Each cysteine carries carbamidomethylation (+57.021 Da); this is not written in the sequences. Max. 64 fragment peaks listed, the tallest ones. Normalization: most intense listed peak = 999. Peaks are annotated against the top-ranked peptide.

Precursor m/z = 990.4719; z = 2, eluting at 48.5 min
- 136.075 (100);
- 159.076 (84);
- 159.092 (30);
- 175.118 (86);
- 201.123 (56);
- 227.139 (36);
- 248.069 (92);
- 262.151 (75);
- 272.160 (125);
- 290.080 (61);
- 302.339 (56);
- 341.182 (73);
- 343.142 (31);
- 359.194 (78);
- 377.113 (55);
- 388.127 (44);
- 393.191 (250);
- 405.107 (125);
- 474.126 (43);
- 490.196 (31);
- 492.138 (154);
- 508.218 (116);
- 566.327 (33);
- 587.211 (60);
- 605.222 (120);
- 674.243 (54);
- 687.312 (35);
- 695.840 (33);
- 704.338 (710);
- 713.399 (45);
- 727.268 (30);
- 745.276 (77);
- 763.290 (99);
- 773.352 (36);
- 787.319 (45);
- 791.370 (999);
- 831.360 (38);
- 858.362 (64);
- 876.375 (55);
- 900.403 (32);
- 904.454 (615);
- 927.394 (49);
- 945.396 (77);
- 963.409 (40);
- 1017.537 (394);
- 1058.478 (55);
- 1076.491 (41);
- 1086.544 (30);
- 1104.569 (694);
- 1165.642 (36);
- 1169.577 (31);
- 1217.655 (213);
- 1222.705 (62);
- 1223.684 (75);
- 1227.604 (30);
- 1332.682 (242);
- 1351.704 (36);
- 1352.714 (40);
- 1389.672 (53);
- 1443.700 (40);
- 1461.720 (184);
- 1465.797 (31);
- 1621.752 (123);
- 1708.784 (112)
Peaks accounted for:
175.118	y1
262.151	y2
393.191	y3
508.218	y4
704.338	y6
791.370	y7
904.454	y8
1017.537	y9
1104.569	y10
1217.655	y11
1332.682	y12
1461.720	y13
1621.752	y14
1708.784	y15
159.076	b2
272.160	b3
359.194	b4
763.290	b7
876.375	b8
963.409	b9
1076.491	b10
687.312	y6-NH3
773.352	y7-H2O
1443.700	y13-H2O
341.182	b4-H2O
745.276	b7-H2O
858.362	b8-H2O
945.396	b9-H2O
1058.478	b10-H2O
201.123	LS internal
248.069	SC internal
290.080	CE internal
377.113	SCE internal
405.107	CED internal
490.196	LSCE internal
492.138	SCED internal
Peptide: SALSCEDLSLLSPVDMSR
Probability: 0.99
Could also be: none close
Formula: C81H138N22O31S2
Share of listed intensity explained: 83%
Bond coverage: 15 of 17
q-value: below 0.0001
Residues whose order the peaks leave open: S1-A2, P13-V14

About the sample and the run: The analysed material came from Giardia duodenalis assemblage B. Experimental condition: strain: WBC6; material: trophozoites; genotype: wild type (untransfected); medium: modified TYI-S-33. Proteins were digested with trypsin. Acquisition: HCD on Q Exactive HF.